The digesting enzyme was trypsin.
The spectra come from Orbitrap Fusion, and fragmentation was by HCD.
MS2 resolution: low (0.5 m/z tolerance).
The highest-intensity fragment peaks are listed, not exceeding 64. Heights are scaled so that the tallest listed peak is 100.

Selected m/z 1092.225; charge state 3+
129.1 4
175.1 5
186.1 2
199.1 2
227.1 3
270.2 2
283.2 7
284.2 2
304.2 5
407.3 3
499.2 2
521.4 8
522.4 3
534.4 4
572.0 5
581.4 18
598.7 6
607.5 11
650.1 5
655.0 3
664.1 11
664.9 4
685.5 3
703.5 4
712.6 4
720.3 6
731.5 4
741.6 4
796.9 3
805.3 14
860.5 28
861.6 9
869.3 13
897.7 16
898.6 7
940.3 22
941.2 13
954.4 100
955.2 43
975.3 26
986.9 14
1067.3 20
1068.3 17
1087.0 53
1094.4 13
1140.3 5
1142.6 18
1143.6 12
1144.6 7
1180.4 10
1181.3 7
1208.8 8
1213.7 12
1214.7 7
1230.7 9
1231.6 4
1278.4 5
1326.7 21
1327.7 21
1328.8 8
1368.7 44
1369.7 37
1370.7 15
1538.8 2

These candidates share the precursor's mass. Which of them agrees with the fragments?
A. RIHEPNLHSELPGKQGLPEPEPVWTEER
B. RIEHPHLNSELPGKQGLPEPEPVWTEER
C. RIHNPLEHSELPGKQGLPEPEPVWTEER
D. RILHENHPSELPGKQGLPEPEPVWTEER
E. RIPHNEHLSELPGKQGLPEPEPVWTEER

The answer is C, RIHNPLEHSELPGKQGLPEPEPVWTEER. b and y ion matches: 27 for A, 25 for B, 29 for C, 24 for D and 25 for E.

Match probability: 0.99
Fragment ions: 129.1 is a1, 175.1 is y1, 270.2 is b2, 304.2 is y2, 407.3 is b3, 499.2 is b8^2, 521.4 is b4, 522.4 is b4 13C, 534.4 is y4, 572.0 is y9^2, 607.5 is b10^2, 664.1 is b11^2, 712.6 is b12^2, 720.3 is y5, 731.5 is b6, 741.6 is y12^2, 805.3 is b14^2, 860.5 is b7, 861.6 is b7 13C, 869.3 is b15^2, 897.7 is b16^2, 954.4 is b17^2, 975.3 is y17^2, 1067.3 is b19^2, 1142.6 is y9, 1143.6 is y9 13C, 1180.4 is b21^2, 1213.7 is b10, 1214.7 is b10 13C, 1278.4 is b23^2, 1326.7 is b11, 1327.7 is b11 13C, 1368.7 is y11, 1369.7 is y11 13C, 1538.8 is y13